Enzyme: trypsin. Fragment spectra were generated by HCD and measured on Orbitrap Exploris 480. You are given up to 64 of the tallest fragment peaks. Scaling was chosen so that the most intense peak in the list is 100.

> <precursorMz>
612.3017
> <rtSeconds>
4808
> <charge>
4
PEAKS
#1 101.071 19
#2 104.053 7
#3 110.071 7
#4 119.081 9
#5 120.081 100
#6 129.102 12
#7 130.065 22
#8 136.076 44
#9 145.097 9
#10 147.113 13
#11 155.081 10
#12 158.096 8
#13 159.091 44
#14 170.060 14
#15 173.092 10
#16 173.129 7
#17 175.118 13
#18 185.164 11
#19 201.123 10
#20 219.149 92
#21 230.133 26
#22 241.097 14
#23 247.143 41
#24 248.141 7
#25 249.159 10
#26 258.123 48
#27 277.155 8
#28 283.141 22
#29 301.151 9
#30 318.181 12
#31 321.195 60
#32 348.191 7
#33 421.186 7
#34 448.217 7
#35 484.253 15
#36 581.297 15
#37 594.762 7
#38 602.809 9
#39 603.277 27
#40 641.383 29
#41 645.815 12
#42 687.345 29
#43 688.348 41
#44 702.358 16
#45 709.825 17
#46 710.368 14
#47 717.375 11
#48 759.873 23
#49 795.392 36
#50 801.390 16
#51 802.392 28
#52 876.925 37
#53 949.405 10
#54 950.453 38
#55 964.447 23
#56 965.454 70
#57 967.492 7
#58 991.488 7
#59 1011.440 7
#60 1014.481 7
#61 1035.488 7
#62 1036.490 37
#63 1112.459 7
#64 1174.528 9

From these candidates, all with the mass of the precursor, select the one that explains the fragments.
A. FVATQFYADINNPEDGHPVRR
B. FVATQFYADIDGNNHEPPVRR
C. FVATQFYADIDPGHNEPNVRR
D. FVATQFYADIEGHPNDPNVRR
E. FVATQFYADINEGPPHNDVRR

D. Matches (b and y ions) = 10 for A, 10 for B, 12 for C, 15 for D and 10 for E.

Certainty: 99%
Peak identities:
immonium Q 101.071
immonium H 110.071
immonium F 120.081
immonium Y 136.076
internal AT-CO 145.097
internal AT-H2O 155.081
internal AT 173.092
y1 175.118
a2 219.149
b2 247.143
internal ATQ-H2O 283.141
internal ATQ 301.151
b3 318.181
y5²⁺ 321.195
internal ATQF 448.217
y8²⁺ 484.253
y10²⁺ 581.297
y5 641.383
y11²⁺ 645.815
y12²⁺ 702.358
y13²⁺ 759.873
y14²⁺ 795.392
y15²⁺ 876.925
y16²⁺ 950.453
y8 967.492
y17²⁺ 1014.481
Probably mixed in: WAYNPEGAWK (2+, m/z 611.29): y1 147.113, b2 258.123, b3 421.186, y6 687.345, y7 801.390, y8 964.447, y9 1035.488